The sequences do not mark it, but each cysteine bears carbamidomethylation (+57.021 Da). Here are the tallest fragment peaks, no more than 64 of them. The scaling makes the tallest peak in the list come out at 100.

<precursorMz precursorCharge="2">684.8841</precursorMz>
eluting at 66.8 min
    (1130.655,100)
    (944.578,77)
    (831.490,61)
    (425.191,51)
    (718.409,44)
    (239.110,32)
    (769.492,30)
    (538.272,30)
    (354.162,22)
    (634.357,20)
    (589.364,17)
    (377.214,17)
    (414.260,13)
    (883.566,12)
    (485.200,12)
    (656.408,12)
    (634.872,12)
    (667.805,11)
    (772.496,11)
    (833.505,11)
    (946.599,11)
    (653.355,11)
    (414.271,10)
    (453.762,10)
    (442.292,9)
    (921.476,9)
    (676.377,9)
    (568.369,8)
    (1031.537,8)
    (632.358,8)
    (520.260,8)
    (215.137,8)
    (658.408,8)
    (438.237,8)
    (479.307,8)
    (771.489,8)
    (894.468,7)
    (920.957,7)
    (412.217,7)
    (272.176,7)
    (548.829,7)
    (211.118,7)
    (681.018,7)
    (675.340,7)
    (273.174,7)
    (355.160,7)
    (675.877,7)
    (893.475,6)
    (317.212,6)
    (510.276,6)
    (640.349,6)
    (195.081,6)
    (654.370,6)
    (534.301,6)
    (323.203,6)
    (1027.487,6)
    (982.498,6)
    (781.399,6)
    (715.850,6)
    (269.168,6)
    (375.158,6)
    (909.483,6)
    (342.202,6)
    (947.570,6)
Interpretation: THWLLELVTTR
Confidence in the match: firm, 99%
Modified residues: none
Intensity explained: 55%
Cleavages seen: 8 of 10
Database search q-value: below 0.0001
Taxon: Homo sapiens
Peak labels: {"y9": 1130.66, "y8": 944.58, "y7": 831.49, "b3": 425.19, "y6": 718.41, "b2": 239.11, "b4": 538.27, "y10^2": 634.36, "y5": 589.36, "y3": 377.21, "parent-17^2": 676.38, "b4-18": 520.26, "b7-18^2": 438.24, "a2": 211.12, "parent-18^2": 675.88, "b7": 893.48, "a4": 510.28, "internal ELV": 342.20}

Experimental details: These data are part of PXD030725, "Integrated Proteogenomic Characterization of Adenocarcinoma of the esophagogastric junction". Sample organism: Homo sapiens. Conditions of this sample: material: esophagogastric junction tissue. The peptides come from proteins digested with trypsin. Tandem mass spectra were obtained on autoflex.